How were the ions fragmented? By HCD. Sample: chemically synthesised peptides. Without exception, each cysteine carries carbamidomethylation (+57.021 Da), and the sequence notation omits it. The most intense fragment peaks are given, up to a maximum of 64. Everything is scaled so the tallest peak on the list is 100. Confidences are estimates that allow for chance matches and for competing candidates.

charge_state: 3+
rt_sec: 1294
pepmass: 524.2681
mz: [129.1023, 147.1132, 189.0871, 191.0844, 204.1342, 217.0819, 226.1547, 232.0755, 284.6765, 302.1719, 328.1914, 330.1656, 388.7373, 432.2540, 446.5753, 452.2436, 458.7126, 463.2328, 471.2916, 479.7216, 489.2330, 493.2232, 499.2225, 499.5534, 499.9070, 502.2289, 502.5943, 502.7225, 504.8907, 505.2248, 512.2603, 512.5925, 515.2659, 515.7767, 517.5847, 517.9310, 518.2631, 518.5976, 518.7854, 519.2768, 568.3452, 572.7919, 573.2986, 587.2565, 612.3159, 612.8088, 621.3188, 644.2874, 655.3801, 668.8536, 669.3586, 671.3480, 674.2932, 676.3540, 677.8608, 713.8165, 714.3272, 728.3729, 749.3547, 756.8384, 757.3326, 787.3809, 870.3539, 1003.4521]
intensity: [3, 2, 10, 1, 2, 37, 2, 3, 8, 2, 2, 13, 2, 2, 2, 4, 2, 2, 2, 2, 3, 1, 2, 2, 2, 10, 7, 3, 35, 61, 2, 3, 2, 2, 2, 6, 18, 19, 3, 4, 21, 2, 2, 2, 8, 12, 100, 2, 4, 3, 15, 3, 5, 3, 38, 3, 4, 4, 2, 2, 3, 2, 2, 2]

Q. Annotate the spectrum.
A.
mz,ion
147.11,y1
204.13,y2
471.29,y5
568.35,y6
284.68,y6 2+
655.38,y7
328.19,y7 2+
572.79,y11 2+
621.32,y12 2+
677.86,y13 2+
452.24,y13 3+
217.08,b2
330.17,b3
458.71,b8 2+
1003.45,b9
502.23,b9 2+
129.10,y1-H2O
612.32,y12-H2O 2+
612.81,y12-NH3 2+
668.85,y13-H2O 2+
493.22,b9-H2O 2+
189.09,a2
302.17,a3
518.26,prec-H2O 3+
518.60,prec-NH3 3+
226.15,PK internal
587.26,PKCSN internal
674.29,PKCSNS internal
573.30,y11 2+ 13C

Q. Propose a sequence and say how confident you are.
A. SEIPKCSNSPGPLGK
Probability: 99%